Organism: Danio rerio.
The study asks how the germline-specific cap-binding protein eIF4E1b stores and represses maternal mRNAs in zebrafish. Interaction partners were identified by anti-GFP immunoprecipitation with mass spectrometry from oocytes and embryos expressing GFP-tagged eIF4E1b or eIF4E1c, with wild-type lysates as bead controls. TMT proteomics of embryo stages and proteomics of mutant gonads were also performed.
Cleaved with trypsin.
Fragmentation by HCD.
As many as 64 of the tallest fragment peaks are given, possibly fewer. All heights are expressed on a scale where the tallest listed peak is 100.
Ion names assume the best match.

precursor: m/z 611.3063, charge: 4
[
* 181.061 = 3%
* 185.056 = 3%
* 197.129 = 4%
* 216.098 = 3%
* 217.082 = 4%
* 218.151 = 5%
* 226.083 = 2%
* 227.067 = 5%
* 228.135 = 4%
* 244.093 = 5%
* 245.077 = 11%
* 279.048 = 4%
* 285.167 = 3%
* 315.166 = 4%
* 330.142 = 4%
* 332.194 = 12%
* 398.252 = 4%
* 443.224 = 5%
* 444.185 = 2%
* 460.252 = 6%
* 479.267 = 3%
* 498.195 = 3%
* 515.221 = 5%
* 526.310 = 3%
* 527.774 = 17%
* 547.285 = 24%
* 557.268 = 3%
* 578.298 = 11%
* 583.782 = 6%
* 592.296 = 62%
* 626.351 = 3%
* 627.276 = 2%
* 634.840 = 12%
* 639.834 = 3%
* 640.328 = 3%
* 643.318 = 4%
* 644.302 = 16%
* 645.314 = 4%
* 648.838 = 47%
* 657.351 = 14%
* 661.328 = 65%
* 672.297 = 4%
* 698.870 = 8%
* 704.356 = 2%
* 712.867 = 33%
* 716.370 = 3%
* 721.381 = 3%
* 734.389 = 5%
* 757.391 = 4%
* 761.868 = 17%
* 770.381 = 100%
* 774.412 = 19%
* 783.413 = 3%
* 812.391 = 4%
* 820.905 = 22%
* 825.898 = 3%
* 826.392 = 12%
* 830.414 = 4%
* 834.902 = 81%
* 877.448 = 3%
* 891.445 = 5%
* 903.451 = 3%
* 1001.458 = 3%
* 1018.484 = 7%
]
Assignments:
* 218.151 = y2 +AK
* 332.194 = y3 +N
* 460.252 = y4 +Q
* 547.285 = y5 +S
* 661.328 = y6 +N
* 774.412 = y7 +I
* 903.451 = y8 +E
* 1018.484 = y9 +D
* 285.167 = b2 +RQ
* 398.252 = b3 +I
* 526.310 = b4 +Q
* 783.413 = b6 +QE
* 527.774 = b8 2+ +RD
* 592.296 = b9 2+ +E
* 648.838 = b10 2+ +L
* 712.867 = b11 2+ +Q
* 770.381 = b12 2+ +D
* 834.902 = b13 2+ +E
* 891.445 = b14 2+ +I
* 315.166 = y3-NH3
* 443.224 = y4-NH3
* 643.318 = y6-H2O
* 644.302 = y6-NH3
* 757.391 = y7-NH3
* 1001.458 = y9-NH3
* 583.782 = b9-NH3 2+
* 639.834 = b10-H2O 2+
* 640.328 = b10-NH3 2+
* 761.868 = b12-NH3 2+
* 825.898 = b13-H2O 2+
* 826.392 = b13-NH3 2+
* 216.098 = int SQ
* 217.082 = int DE-CO
* 227.067 = int DE-H2O
* 228.135 = int IN
* 244.093 = int QD
* 245.077 = int DE
* 330.142 = int NSQ
* 444.185 = int NSQN
Rank 1: RQIQQERDELQDEINSQNAK
Confidence: confident
Alternatives: none close
Modifications: none; Elemental formula: C98H164N34O39; Calculated mass: 2441.1895 Da; Mass error: +2.7 ppm; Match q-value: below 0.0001; Species: Danio rerio; Measured neutral mass: 2441.196 Da